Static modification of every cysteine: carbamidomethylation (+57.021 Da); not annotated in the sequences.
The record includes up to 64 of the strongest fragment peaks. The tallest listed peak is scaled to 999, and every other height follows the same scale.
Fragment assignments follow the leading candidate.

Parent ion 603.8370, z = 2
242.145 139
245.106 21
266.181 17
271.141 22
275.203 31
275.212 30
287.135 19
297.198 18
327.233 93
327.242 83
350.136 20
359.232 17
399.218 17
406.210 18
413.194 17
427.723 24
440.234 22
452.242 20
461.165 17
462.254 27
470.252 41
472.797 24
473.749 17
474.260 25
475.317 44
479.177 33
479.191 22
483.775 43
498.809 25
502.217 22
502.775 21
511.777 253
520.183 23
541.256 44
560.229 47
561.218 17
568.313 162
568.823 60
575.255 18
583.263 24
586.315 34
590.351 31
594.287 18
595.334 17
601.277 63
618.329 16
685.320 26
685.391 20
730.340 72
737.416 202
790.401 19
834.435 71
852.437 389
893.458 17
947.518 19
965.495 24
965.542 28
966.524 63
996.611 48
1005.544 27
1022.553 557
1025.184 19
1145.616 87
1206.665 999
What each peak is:
mz,ion
275.212,y(2)+ +KK
475.317,y(4)+ +TV
590.351,y(5)+ +D
737.416,y(6)+ +F
852.437,y(7)+ +D
965.542,y(8)+ +L
1022.553,y(9)+ +G
511.777,y(9)++
568.313,y(10)++ +L
242.145,b(3)+ +ALG
470.252,b(5)+ +LD
834.435,y(7)-H2O+
947.518,y(8)-H2O+
474.260,y(8)-H2O++
1005.544,y(9)-NH3+
502.775,y(9)-H2O++
452.242,b(5)-H2O+
595.334,precursor-NH3++
1206.665,precursor+
479.177,internal DFDT
Candidate peptides: {"ALGLDFDTVKK": "99%"}
Modifications: none; Calculated monoisotopic mass: 1205.6656 Da; Error: -5.1 ppm; Backbone bonds with an ion: 8 of 10; Measured neutral mass: 1205.659 Da

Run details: The enzyme used for digestion was trypsin.